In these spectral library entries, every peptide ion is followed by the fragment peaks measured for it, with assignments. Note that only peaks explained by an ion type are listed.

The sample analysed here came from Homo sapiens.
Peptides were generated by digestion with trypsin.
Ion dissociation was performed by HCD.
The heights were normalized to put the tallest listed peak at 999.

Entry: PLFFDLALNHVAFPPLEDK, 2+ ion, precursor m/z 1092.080
120.081 310 imm F
129.102 191 y1-H2O
130.086 95 y1-NH3
147.113 129 y1
157.134 59 internal-LA-CO
171.113 37 internal-VA
183.149 217 a2
185.129 58 internal-LA
201.123 108 internal-DL-CO
211.144 275 b2
215.139 135 internal-LE-CO
228.134 84 internal-LN
229.117 62 internal-DL
243.133 61 internal-LE
262.142 77 y2
300.156 59 internal-DLA
358.211 150 b3
373.174 78 y3-H2O
410.170 35 internal-FFD
437.237 71 internal-PPLE
505.279 38 b4
552.264 153 internal-PPLED
601.322 209 y5
602.305 37 b5-H2O
620.304 153 b5
680.363 123 y6-H2O
698.371 999 y6
804.419 36 b7
845.444 176 y7
916.472 180 y8
1015.535 85 y9
1031.543 36 b9
1151.576 36 b10-NH3
1152.598 94 y10
1168.618 172 b10
1249.603 35 y11-NH3
1250.632 35 b11-NH3
1266.651 102 y11
1267.680 170 b11
1338.717 155 b12
1379.723 77 y12
1450.759 37 y13
1485.788 253 b13
Assignment confidence: almost certain

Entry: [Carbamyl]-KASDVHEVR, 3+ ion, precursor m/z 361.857
131.081 61 internal-AS-CO
141.066 68 internal-AS-H2O
158.092 54 y1-NH3
159.076 142 internal-AS
175.071 39 internal-SD-CO
175.119 292 y1
187.108 63 internal-DV-CO
201.123 17 internal-EV-CO
203.066 96 internal-SD
209.139 26 internal-VH-CO
215.102 14 internal-DV
226.118 137 b2-NH3
229.118 19 internal-EV
237.135 101 internal-VH
239.114 28 internal-HE-CO
243.145 20 b2
256.093 144 internal-ASD-H2O
257.161 25 y2-NH3
267.108 70 internal-HE
270.648 999 y4++
274.103 190 internal-ASD
274.187 479 y2
313.149 26 b3-NH3
320.182 507 y5++
348.167 17 internal-VHE-H2O
352.161 21 internal-DVH
366.177 50 internal-VHE
368.690 20 y6-H2O++
373.171 17 internal-ASDV
377.696 176 y6++
385.219 54 y3-H2O
386.204 26 y3-NH3
403.229 677 y3
412.206 118 y7-H2O++
421.211 629 y7++
428.176 69 b4-NH3
439.191 47 internal-SDVH
445.203 18 b4
447.725 120 y8-H2O++
456.730 366 y8++
481.205 16 internal-DVHE
523.262 57 y4-NH3
527.246 20 b5-NH3
540.288 942 y4
622.334 22 y5-NH3
639.357 267 y5
754.384 268 y6
823.403 20 y7-H2O
841.416 157 y7
912.450 25 y8
Assignment confidence: almost certain

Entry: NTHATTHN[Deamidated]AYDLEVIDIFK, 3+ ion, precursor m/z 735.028
188.103 116 a2
201.123 342 internal-DL-CO
209.104 110 internal-HA
229.118 187 internal-DL
243.136 87 internal-LE
294.181 849 y2
328.185 186 internal-VID
335.144 113 b3-H2O
358.163 114 internal-DLE
382.177 407 b7++
407.265 463 y3
424.194 169 b4
430.683 95 b8-H2O++
439.691 708 b8++
457.230 157 internal-DLEV
475.213 531 b9++
522.293 590 y4
605.252 509 b11-H2O++
608.278 184 b6-H2O
614.254 999 b11++
626.294 165 b6
635.380 725 y5
670.797 161 b12++
726.310 163 b13-H2O++
729.355 200 precursor-NH3+++
745.337 120 b7-H2O
763.351 166 b7
776.354 115 b14-NH3++
784.853 159 b14++
785.357 211 b14++ isotope
863.486 561 y7
890.433 124 y15++
898.906 143 b16++
899.410 179 b16++ isotope
925.959 475 y16++
976.566 510 y8
994.498 177 y17++
1091.588 623 y9
1227.508 156 b11
1254.654 428 y10
1255.662 464 y10 isotope
1325.702 545 y11
1440.718 193 y12
Assignment confidence: almost certain

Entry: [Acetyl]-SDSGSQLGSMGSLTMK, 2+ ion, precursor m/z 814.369
129.102 85 y1-H2O
130.086 68 y1-NH3
145.061 16 internal-SG
147.113 122 y1
198.088 16 internal-SQ-H2O
201.123 22 internal-SL
216.098 75 internal-SQ
227.066 162 b2-H2O
232.092 21 internal-SGS
233.096 39 internal-TM
242.150 24 internal-QL
245.077 71 b2
255.108 22 internal-GSQ-H2O
273.119 26 internal-GSQ
278.153 101 y2
304.113 59 a3
314.098 220 b3-H2O
332.108 119 b3
360.152 24 internal-SGSQ
371.119 440 b4-H2O
379.200 234 y3
389.130 224 b4
448.167 55 a5
458.151 133 b5-H2O
476.160 200 b5
492.286 60 y4
567.786 22 y11-H2O++
568.285 22 y11-NH3++
579.319 76 y5
586.208 165 b6-H2O
604.217 74 b6
636.338 270 y6
699.294 55 b7-H2O
717.302 184 b7
767.375 147 y7
774.327 19 b8
836.402 19 y8-H2O
843.340 20 b9-H2O
854.407 158 y8
893.419 70 y9-H2O
911.432 999 y9
1006.511 20 y10-H2O
1024.518 404 y10
1135.554 66 y11-NH3
1152.573 76 y11
1239.598 92 y12
1296.619 40 y13
1297.625 59 y13 isotope
Assignment confidence: almost certain